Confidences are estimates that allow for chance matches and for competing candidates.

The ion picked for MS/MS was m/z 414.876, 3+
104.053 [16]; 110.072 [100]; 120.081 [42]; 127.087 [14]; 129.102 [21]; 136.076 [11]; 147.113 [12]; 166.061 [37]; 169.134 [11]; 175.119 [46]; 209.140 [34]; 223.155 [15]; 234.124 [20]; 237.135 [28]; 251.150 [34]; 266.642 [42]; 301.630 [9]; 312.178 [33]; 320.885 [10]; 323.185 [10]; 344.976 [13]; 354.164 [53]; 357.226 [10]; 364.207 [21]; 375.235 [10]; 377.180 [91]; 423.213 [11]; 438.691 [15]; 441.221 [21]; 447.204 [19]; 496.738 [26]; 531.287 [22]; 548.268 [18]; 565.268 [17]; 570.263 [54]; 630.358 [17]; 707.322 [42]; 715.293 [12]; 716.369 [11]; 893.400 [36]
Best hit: IHVWHEEHR
Posterior probability: 99%
Mods: none
Chemical formula: C56H79N19O14
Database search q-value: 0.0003
Residues whose order the peaks leave open: none
Explained peaks:
104.053 [16] "n/a"; 110.072 [100] "imm(H)"; 120.081 [42] "n/a"; 127.087 [14] "n/a"; 129.102 [21] "n/a"; 136.076 [11] "n/a"; 147.113 [12] "n/a"; 166.061 [37] "n/a"; 169.134 [11] "n/a"; 175.119 [46] "y_1"; 209.140 [34] "int HV-28"; 223.155 [15] "a_2"; 234.124 [20] "n/a"; 237.135 [28] "int HV"; 251.150 [34] "b_2"; 266.642 [42] "n/a"; 301.630 [9] "n/a"; 312.178 [33] "y_2"; 320.885 [10] "n/a"; 323.185 [10] "n/a"; 344.976 [13] "n/a"; 354.164 [53] "y_5^2+"; 357.226 [10] "n/a"; 364.207 [21] "n/a"; 375.235 [10] "n/a"; 377.180 [91] "y_8^3+"; 423.213 [11] "y_3-18"; 438.691 [15] "y_6-17^2+"; 441.221 [21] "y_3"; 447.204 [19] "y_6^2+"; 496.738 [26] "y_7^2+"; 531.287 [22] "n/a"; 548.268 [18] "n/a"; 565.268 [17] "y_8^2+"; 570.263 [54] "y_4"; 630.358 [17] "n/a"; 707.322 [42] "y_5"; 715.293 [12] "n/a"; 716.369 [11] "n/a"; 893.400 [36] "y_6"

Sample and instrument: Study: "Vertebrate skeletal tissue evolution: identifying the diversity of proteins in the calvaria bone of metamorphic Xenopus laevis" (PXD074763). Organism of origin: Xenopus laevis. Enzyme used for proteolysis: trypsin. Instrument and fragmentation method: Q Exactive HF-X, HCD.